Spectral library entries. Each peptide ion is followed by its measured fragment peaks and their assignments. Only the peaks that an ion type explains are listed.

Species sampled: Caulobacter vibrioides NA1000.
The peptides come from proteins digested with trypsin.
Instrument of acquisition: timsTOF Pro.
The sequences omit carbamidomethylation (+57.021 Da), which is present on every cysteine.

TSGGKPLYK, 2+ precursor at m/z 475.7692
303.128(10)(b4) 330.175(9)(internal SGGK) 340.194(11)(internal GGKP) 381.730(10)(y7(2+))
466.764(10)(prec-18(2+)) 520.310(89)(y4) 641.359(10)(b7) 648.406(13)(y5)
705.427(10)(y6) 762.454(99)(y7) 849.484(100)(y8) 950.531(66)(prec)
How sure: 99%

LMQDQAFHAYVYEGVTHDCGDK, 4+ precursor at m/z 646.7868
217.137(15)(a2) 416.665(13)(y7(2+)) 479.191(40)(y4) 594.218(49)(y5)
731.274(54)(y6) 832.323(100)(y7) 988.412(73)(y9) 1042.479(14)(b9)
1117.458(15)(y10) 1118.467(18)(y10+i) 1280.522(63)(y11) 1379.592(16)(y12)
1613.679(19)(y14) 1750.752(37)(y15) 1897.815(28)(y16) 1968.853(33)(y17)
2079.889(29)(y18-17) 2096.911(22)(y18) 2211.936(67)(y19) 2322.978(64)(b20)
2339.992(79)(y20) 2453.015(23)(y21-18) 2471.038(63)(y21)
How sure: 99%

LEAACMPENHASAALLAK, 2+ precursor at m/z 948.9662
218.151(1)(y2) 314.173(3)(b3) 331.231(2)(y3) 444.315(3)(y4)
545.237(3)(b5) 648.280(2)(a6) 673.421(2)(y7) 676.278(6)(b6)
744.465(2)(y8) 756.867(2)(y14(2+)) 792.375(2)(y15(2+)) 1153.478(2)(b10)
1221.657(8)(y12) 1896.929(100)(prec)
How sure: 99%

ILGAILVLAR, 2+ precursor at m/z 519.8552
246.159(8)(y2) 355.232(28)(b4) 458.308(47)(y4) 571.389(36)(y5)
684.469(54)(y6) 755.513(38)(y7) 812.540(100)(y8) 925.609(10)(y9)
How sure: 99%